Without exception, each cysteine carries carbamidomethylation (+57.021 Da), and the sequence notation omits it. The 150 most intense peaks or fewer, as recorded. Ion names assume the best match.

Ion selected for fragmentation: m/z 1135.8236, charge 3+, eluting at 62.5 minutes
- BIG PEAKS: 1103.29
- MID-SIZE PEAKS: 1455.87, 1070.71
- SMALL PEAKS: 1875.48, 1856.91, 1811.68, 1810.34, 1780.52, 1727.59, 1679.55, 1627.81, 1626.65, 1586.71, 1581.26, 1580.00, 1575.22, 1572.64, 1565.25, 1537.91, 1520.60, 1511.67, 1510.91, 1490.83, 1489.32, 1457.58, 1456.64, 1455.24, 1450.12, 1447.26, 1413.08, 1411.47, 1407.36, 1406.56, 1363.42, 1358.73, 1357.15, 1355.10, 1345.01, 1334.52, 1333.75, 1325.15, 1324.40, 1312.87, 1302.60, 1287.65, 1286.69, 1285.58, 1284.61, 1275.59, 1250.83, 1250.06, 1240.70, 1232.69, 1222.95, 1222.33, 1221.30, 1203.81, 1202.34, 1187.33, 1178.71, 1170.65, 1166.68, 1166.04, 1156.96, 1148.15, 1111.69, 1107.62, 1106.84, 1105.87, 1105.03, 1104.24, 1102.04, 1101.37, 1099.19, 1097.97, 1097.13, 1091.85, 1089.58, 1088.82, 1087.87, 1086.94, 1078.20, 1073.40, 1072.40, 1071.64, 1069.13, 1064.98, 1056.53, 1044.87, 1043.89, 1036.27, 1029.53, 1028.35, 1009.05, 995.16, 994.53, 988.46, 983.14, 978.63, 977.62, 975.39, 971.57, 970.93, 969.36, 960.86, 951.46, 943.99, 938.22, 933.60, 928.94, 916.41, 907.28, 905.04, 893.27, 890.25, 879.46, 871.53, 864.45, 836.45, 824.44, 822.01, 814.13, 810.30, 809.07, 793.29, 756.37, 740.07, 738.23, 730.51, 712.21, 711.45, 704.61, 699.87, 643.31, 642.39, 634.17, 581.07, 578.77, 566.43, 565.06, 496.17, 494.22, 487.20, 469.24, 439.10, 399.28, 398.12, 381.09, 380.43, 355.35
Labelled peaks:
* 1101.37 = y20++
* 1250.06 = y23++
* 1333.75 = y24++
* 1455.87 = y26++
* 970.93 = y26+++
* 1284.61 = y24-H3PO4++
* 1406.56 = y26-H3PO4++
* 938.22 = y26-H3PO4+++
* 398.12 = b4-H3PO4
* 1103.29 = p-H3PO4+++
* 399.28 = b4-H3PO4 isotope
Sequence: AS[+79.9663]QEPFS[+79.9663]PAEDVMETDLLEGLAANQDRPSK (prob. 60%)
Precursor neutral mass: 3404.449 Da

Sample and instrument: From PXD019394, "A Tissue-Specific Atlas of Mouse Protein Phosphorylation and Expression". The sample material stems from Mus musculus. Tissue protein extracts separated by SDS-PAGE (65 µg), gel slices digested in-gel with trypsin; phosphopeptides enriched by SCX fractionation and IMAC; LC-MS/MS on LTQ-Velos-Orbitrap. The sample: run type: fraction series; material: testis; extract: phosphopeptides, SCX-IMAC enrichment; fraction: 4. Protease used: trypsin. MS/MS fragmentation: CID. Fragment tolerance: 0.5 m/z.